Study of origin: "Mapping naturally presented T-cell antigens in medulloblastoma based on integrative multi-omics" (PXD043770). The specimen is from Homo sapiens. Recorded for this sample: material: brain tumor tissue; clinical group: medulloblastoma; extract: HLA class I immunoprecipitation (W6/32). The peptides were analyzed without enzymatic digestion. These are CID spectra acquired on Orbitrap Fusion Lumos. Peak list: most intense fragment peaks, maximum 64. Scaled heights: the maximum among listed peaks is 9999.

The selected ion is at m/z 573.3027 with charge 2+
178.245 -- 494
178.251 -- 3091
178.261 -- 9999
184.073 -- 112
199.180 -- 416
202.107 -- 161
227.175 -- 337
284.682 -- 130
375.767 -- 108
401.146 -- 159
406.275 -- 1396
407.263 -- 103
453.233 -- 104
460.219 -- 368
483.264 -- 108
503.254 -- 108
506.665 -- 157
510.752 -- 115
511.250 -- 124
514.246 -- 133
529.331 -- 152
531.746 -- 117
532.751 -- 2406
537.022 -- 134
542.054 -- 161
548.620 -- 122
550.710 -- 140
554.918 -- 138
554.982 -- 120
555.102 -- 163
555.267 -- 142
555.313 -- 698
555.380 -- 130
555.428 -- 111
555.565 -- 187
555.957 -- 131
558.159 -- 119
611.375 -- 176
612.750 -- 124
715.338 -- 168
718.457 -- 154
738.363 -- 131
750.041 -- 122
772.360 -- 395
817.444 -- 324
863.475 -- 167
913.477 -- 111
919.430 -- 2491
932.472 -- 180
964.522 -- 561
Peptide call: IIFGERFTY (prob. 0.99)
Calculated mass: 1144.5917 Da | Error: -0.7 ppm | Bonds covered: 5 of 8 | Observed mass: 1144.591 Da
Annotation:
y7: 919.430
b8: 964.522
a2: 199.180
y6: 772.360
y7^2: 460.219
b2: 227.175
y5: 715.338
b7: 863.475